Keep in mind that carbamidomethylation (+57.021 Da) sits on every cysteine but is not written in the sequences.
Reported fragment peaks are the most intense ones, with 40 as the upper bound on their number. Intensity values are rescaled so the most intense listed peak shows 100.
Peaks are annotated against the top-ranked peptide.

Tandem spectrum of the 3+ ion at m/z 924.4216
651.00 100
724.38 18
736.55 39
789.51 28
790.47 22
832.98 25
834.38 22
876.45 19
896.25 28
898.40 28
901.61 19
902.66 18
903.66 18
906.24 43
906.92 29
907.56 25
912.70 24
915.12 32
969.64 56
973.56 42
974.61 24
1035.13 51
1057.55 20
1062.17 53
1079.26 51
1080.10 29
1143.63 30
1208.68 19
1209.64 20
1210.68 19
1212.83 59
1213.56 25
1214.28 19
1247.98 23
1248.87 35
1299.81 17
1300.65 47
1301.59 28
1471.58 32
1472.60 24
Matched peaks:
  651.00 y(11)++
  724.38 y(12)++
  736.55 b(12)++
  834.38 b(7)
  876.45 y(7)
  896.25 y(15)++
  969.64 y(16)++
  973.56 y(8)
  974.61 y(8) M+1
  1057.55 b(18)++
  1062.17 y(18)++
  1143.63 y(19)++
  1300.65 y(11)
  1301.59 y(11) M+1
  1471.58 b(12)
  1472.60 b(12) M+1
Putative IDs:
1. VEQEYGQFDNNFPDDPAFQEIIR (confidence 90%)
Error: -2.9 ppm | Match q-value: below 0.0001 | Precursor neutral mass: 2770.243 Da

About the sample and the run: Biological source: Magallana gigas. Experimental condition: material: gill mitochondria; extract: phosphoprotein-enriched mitochondrial proteins. The digest was prepared with trypsin. Fragment m/z values are accurate only to about 0.5.